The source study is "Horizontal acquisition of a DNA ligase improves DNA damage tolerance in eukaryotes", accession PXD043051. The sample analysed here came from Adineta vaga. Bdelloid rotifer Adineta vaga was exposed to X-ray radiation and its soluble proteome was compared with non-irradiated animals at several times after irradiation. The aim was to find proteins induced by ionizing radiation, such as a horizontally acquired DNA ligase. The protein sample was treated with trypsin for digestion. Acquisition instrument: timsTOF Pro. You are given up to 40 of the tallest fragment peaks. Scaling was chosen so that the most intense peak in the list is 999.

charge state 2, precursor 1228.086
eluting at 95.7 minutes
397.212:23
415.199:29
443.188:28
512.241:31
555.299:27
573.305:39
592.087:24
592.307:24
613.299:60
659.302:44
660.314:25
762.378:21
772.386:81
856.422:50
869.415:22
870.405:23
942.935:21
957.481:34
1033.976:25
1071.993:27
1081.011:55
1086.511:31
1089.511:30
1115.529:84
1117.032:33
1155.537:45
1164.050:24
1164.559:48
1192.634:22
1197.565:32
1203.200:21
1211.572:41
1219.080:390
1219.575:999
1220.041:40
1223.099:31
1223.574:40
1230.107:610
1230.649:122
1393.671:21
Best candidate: QPSFLGMETAGIHETTYNSIMK
Confidence: 99%
Molecular formula: C107H167N27O35S2; Bond coverage: 11 of 21; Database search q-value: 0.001; Residues the ladder does not order: F4-L5, G6-A10, G11-I12, T16-Y17, N18-I20, M21-K22
Ion assignments:
443.188 → b_4-NH3
555.299 → b_5-H2O
573.305 → b_5
592.307 → y_5
613.299 → b_6-NH3
660.314 → y_11-NH3^2+
856.422 → y_7
957.481 → y_8
1071.993 → y_19^2+
1081.011 → b_20-NH3^2+
1086.511 → y_9
1089.511 → b_20^2+
1115.529 → y_20^2+
1155.537 → y_21-NH3^2+
1164.050 → y_21^2+
1164.559 → y_21^2+ isotope
1219.080 → precursor-H2O^2+
1219.575 → precursor-NH3^2+
1223.574 → y_10
1393.671 → y_12